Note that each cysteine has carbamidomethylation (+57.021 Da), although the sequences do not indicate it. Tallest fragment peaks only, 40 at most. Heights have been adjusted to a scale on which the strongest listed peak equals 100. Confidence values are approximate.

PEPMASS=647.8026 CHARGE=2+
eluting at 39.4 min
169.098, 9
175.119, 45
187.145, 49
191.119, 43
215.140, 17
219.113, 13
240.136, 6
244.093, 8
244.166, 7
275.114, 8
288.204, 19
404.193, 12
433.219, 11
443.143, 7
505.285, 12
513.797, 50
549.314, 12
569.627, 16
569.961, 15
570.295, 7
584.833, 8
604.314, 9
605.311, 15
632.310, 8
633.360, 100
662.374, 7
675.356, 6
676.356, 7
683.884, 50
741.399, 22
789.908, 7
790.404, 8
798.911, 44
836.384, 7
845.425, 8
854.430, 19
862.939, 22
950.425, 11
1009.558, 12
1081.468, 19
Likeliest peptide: TIMNCATVCPK (prob. 0.90)
Modified residues: only the fixed ones
Formula: C52H91N15O17S3
Error: +2.1 ppm
Cleavages seen: 4 of 10
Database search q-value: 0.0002
Protein match: Succinate dehydrogenase [ubiquinone] iron-sulfur subunit, mitochondrial (CHLRE_06g264200v5, A8HX04)
Position in protein: 260-270
Protein's organism: Chlamydomonas reinhardtii
Measured neutral mass: 1293.591 Da
Order not fixed by the main ion series: T1-I2, M3-C5, T7-C9, P10-K11
What each peak is: [(244.166, "y2+"), (604.314, "y5+"), (675.356, "y6+"), (215.140, "b2+"), (187.145, "a2+")]

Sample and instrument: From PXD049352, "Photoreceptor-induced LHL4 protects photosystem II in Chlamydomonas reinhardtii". Sample from Chlamydomonas reinhardtii. Cleavage enzyme: trypsin. Analysis was carried out on Orbitrap Exploris 480.